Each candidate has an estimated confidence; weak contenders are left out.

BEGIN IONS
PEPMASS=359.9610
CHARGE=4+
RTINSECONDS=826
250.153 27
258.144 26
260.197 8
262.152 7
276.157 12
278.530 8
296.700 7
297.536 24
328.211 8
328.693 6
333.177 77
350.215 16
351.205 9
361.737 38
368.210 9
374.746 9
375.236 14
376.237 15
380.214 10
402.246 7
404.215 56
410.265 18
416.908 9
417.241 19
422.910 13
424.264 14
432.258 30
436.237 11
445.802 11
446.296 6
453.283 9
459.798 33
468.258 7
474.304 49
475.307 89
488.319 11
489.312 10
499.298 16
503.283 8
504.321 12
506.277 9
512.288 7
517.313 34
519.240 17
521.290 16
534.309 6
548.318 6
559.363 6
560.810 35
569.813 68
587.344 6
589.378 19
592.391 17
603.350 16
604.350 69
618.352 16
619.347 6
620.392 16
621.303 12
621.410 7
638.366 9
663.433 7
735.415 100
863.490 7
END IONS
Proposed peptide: GLKPGLRPVDAGEK [0.99]
Bonds covered: 11 of 13; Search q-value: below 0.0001; Order not fixed by the main ion series: G1-L2, E13-K14
What each peak is: 333.177 is y3, 569.813 is y11(2+), 404.215 is y4, 361.737 is b7(2+), 560.810 is y11-H2O(2+), 517.313 is b10(2+), 459.798 is b9(2+), 258.144 is y2-H2O, 410.265 is b8(2+), 519.240 is y5, 620.392 is int(PGLRPV), 521.290 is y10(2+), 424.264 is int(PGLR), 422.910 is y12(3+), 276.157 is y2, 436.237 is y8(2+), 380.214 is y11(3+), 453.283 is b5, 468.258 is int(RPVD), 512.288 is y10-H2O(2+)

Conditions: The material is from Myxococcus xanthus. Conditions of this sample: material: cells; treatment: biotin 100 µM and cephalexin 35 µg/ml; time: 4 h; medium: 1% CTT liquid medium; extract: streptavidin enrichment of biotinylated proteins, on-bead tryptic digest. The protease here was trypsin. Recorded with HCD fragmentation (instrument: Orbitrap Exploris 480).